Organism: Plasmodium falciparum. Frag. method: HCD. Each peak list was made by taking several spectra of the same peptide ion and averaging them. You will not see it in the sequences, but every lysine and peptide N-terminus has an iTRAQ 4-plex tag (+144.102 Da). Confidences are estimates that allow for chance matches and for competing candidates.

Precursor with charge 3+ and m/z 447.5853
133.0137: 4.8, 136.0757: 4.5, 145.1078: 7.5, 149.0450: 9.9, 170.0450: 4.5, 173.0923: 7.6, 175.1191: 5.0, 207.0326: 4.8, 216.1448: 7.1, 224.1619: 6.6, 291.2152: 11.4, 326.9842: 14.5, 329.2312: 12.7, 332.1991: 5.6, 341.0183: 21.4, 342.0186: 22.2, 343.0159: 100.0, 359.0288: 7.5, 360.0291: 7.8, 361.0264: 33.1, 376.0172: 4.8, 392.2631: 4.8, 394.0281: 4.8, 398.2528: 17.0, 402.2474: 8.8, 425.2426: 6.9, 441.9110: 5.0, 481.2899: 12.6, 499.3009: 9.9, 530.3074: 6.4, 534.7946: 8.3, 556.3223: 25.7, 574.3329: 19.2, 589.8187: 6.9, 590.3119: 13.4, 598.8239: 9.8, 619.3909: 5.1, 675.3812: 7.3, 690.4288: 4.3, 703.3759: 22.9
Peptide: QYLESEKR (confidence 90%)
Stretches of unproven order: Y2-E4, S5-E6
Assigned peaks:
  136.08 imm(Y)
  145.11 intact tag
  175.12 y1
  224.16 y2(2+)
  332.20 y4(2+)
  441.91 prec-17(3+)
  534.79 y7(2+)